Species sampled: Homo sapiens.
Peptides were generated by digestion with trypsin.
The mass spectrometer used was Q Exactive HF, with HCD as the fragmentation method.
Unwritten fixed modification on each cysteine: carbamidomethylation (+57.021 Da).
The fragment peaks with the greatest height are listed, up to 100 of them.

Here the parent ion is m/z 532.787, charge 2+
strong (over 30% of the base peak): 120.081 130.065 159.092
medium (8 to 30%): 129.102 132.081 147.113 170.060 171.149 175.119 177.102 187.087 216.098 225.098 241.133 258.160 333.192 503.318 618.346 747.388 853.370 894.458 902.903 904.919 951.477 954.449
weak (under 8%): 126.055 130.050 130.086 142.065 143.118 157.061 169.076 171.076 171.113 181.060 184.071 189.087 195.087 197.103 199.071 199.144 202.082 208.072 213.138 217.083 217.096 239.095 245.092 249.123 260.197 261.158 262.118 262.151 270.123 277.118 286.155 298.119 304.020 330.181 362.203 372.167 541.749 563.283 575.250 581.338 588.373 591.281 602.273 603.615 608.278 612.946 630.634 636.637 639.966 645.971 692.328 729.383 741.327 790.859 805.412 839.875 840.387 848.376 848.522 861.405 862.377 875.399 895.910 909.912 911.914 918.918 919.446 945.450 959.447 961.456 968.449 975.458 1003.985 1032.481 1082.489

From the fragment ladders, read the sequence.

The neutral mass is 1063.559 Da for the 2+ precursor at m/z 532.787.

Series: y; read from: C-terminus; start: water plus a proton (19.018):
y1 147.113: +128.095 = K
y2 260.197: +113.084 = L/I
y 503.318: +243.121 = possibly D + K, or R + S
y 618.346: +115.028 = D
y 747.388: +129.042 = E
y 894.458: +147.070 = F
y 951.477: +57.019 = G
From the final y ion to the full peptide (MH+): 113.09 = L/I

Sequence with mass gaps: LGFED[243.121]LK. Any L could be I.

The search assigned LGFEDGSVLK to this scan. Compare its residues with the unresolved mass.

Gap 243.121 -> GSV (243.122)
The whole peptide comes to 1063.555 Da, against 1063.559 measured.

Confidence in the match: 0.99
Fragment matches:
mz,ion
120.08,immonium F
951.48,y9
747.39,y7
618.35,y6
147.11,y1
129.10,y1-H2O
503.32,y5
894.46,y8
130.09,y1-NH3
171.11,b2
260.20,y2
143.12,a2
729.38,y7-H2O
Likely interfering peptide: FNLETEWK, charge 2, m/z 533.77; its peaks: b2 262.12, y2 333.19, y4 563.28, y5 692.33, y6 805.41, y7 919.45